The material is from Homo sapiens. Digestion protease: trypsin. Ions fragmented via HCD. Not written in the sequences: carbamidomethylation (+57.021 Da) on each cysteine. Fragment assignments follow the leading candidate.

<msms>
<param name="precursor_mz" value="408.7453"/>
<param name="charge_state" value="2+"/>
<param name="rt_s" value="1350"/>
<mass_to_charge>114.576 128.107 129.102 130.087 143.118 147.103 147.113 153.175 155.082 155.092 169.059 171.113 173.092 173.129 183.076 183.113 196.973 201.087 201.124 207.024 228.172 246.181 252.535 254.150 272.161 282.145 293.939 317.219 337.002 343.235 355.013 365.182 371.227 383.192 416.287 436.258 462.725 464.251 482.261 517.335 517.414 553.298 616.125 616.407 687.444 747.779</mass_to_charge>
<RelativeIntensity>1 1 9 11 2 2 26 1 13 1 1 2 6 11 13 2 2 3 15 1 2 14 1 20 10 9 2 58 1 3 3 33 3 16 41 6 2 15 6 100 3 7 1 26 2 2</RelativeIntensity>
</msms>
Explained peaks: 129.10 (y1-H2O), 130.09 (y1-NH3), 143.12 (int(AV-CO)), 147.11 (y1), 171.11 (int(AV)), 173.09 (a2), 173.13 (int(VT-CO)), 183.08 (b2-H2O), 183.11 (int(VT-H2O)), 201.09 (b2), 201.12 (int(VT)), 228.17 (y2-H2O), 246.18 (y2), 272.16 (a3), 282.15 (b3-H2O), 317.22 (y3), 371.23 (int(AVTV)), 383.19 (b4-H2O), 416.29 (y4), 482.26 (b5-H2O), 517.34 (y5), 553.30 (b6-H2O), 616.41 (y6), 687.44 (y7)
Best candidate: EAVTVAVK
ID confidence: 0.99
Chemical formula: C36H65N9O12; Precursor error: +1.0 ppm; Share of listed intensity explained: 77%; Taxon: Homo sapiens; Neutral mass: 815.476 Da; Residues whose order the peaks leave open: none